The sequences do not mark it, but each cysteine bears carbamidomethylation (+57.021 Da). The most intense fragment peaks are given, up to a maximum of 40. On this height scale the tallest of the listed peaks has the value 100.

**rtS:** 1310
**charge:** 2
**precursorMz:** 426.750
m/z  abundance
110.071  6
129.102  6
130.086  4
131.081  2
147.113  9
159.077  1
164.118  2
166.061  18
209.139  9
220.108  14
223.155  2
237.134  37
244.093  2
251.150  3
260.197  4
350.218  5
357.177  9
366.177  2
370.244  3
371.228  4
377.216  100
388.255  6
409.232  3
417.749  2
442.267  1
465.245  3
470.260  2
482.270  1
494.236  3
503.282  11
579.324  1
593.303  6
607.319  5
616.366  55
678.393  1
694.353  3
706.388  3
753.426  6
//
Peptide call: VHLDQLK
Estimated confidence: 99%
Formula: C38H65N11O11
Calculated mass: 851.4865 Da
Bonds covered: 6 of 6
Ion assignments: immonium H (110.071); y1-18 (129.102); y1-17 (130.086); y1 (147.113); a2 (209.139); int(HL-28) (223.155); b2 (237.134); int(DQ) (244.093); int(HL) (251.150); y2 (260.197); b3 (350.218); int(LDQ) (357.177); int(HLD) (366.177); y3-18 (370.244); y3-17 (371.228); y6(2+) (377.216); y3 (388.255); precursor-18(2+) (417.749); b4 (465.245); int(LDQL) (470.260); int(HLDQ) (494.236); y4 (503.282); b5 (593.303); y5 (616.366); a6 (678.393); b6 (706.388); y6 (753.426)

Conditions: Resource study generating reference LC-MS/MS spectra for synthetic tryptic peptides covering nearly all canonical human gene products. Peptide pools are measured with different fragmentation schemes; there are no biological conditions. Conditions of this sample: run type: standard. The experiment used HCD for fragmentation. These are synthetic peptides, not a digest.